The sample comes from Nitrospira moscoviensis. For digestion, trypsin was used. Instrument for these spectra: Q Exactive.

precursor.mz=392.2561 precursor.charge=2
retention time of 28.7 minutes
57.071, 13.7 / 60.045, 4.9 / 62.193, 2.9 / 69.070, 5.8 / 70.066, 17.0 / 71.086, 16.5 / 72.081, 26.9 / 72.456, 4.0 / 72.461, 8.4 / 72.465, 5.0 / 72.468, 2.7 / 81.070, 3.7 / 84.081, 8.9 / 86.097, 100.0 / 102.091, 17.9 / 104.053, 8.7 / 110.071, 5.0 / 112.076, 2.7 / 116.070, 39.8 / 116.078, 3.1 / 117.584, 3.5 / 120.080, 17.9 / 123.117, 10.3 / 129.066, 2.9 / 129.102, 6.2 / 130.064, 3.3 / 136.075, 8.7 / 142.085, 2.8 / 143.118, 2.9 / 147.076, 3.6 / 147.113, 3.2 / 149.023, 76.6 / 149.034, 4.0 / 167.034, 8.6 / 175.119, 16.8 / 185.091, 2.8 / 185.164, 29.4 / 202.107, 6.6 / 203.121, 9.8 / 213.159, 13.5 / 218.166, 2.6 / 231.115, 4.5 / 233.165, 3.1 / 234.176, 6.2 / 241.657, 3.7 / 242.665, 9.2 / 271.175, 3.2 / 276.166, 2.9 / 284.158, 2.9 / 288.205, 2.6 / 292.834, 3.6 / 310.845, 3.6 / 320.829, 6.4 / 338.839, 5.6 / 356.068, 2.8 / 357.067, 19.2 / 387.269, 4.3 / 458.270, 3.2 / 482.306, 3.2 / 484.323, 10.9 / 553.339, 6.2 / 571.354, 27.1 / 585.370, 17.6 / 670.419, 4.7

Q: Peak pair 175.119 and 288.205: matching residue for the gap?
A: A difference of 113.086 is observed; it matches leucine or isoleucine (L/I), residue mass 113.084.

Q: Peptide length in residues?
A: It has 7 residues.

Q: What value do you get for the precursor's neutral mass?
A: Multiplying (m/z − 1.00728) by 2 gives a neutral mass of 782.498 Da.

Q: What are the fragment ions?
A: 175.119 -> y1 +R, 288.205 -> y2 +L, 387.269 -> y3 +V, 484.323 -> y4 +P, 242.665 -> y4++, 571.354 -> y5 +S, 670.419 -> y6 +V, 213.159 -> b2 +IV, 271.175 -> y2-NH3, 553.339 -> y5-H2O, 185.164 -> a2, 284.158 -> VSP internal, 60.045 -> immonium S, 70.066 -> immonium P, 72.081 -> immonium V, 86.097 -> immonium L/I

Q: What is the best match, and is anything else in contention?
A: IVSPVLR (prob. 0.99)

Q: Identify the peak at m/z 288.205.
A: m/z 288.205 is identified as y2, representing the last 2 residues (LR), charge 1+.

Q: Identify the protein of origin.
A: EVE domain-containing protein (NITMOv2_1337, A0A0K2G9Z4), residues 65 to 71.

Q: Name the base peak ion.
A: The ion at m/z 86.097 is immonium L/I, corresponding to the immonium ion of leucine or isoleucine.